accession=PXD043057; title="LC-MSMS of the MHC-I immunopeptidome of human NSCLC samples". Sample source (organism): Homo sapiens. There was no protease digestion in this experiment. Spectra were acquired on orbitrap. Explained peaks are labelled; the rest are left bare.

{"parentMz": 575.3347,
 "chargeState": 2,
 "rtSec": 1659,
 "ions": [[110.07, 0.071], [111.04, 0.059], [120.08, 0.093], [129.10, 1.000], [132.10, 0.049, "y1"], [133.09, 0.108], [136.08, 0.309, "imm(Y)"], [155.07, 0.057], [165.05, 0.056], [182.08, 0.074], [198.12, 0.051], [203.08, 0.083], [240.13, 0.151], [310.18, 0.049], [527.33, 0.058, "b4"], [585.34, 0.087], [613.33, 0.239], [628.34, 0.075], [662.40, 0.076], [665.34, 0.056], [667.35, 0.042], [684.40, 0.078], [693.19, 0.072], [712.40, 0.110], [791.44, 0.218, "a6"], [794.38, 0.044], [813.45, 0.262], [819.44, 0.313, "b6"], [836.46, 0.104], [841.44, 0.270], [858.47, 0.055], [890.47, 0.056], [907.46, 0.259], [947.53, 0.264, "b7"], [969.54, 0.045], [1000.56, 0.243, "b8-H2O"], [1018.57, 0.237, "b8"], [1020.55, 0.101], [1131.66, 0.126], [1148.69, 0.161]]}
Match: RLKEYEKAL [firm, 99%]
PTMs: none; Precursor error: -0.4 ppm; Explained intensity: 29%; Bond coverage: 4 of 8; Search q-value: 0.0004; Protein: Mitochondrial fission 1 protein (FIS1, Q9Y3D6); Location: 83-91; Species: Homo sapiens
Likely co-fragmented peptide: VIRDEVEKY (2+, m/z 575.81): y1 = 182.08, y2 = 310.18, b5 = 613.33, b6 = 712.40, b7 = 841.44, b8 = 969.54